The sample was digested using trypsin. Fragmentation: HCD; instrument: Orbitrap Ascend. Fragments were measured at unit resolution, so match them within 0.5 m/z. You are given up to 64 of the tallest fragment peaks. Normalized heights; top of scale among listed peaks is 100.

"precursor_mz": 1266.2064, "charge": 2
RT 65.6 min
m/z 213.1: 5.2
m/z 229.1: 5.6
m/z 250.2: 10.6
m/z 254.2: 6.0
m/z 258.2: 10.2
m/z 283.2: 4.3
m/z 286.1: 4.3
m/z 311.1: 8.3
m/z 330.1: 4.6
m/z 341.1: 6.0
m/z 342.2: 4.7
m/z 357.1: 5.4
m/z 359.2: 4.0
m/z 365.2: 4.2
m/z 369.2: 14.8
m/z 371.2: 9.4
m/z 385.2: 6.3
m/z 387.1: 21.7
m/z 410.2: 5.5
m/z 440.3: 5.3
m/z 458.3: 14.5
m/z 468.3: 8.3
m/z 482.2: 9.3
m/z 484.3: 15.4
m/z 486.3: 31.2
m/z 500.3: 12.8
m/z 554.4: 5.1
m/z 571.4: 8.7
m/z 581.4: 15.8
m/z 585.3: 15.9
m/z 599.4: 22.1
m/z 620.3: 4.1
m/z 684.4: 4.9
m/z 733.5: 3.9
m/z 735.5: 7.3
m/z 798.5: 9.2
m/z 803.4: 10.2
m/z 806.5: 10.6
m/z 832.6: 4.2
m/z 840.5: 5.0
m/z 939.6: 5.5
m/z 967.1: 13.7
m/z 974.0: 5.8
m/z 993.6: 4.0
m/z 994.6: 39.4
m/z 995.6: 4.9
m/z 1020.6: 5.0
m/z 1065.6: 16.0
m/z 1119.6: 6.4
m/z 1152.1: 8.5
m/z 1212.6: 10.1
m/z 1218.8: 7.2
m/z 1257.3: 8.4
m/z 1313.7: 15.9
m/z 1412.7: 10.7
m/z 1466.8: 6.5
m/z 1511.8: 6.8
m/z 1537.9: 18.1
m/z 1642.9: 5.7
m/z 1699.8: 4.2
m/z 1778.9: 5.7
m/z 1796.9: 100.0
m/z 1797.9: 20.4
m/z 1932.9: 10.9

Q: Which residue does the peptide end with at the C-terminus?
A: K, lysine.

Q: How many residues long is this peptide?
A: 24 amino acid residues.

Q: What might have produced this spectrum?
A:
1) VETGVLK[Label:13C(6)15N(2)]PGMVVTFAPVNVTTEVK[Label:13C(6)15N(2)]	secure

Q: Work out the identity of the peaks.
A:
1796.9 y17
994.6 y9
486.3 b5
599.4 b6
387.1 b4
1797.9 y17 M+1
1537.9 b15
1065.6 y10
585.3 y5
1313.7 y12
581.4 b6-H2O
484.3 y4
369.2 b4-H2O
458.3 a5
967.1 y18²⁺
1932.9 y18
1412.7 y13
1212.6 y11
798.5 y7
571.4 a6
1152.1 y22²⁺
1257.3 precursor-H2O²⁺
468.3 b5-H2O
735.5 b7
1218.8 b12
1511.8 y14
1466.8 b14
1119.6 b11
254.2 y2
974.0 b19²⁺
1642.9 y15
1778.9 y17-H2O
229.1 b2
1020.6 b10
995.6 y9 M+1
684.4 y6
330.1 b3
365.2 y3-H2O
1699.8 y16
832.6 b8
359.2 a4

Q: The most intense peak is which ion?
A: The peak at m/z 1796.9 belongs to y17, i.e. the last 17 residues (PGMVVTFAPVNVTTEVK), charge 1+.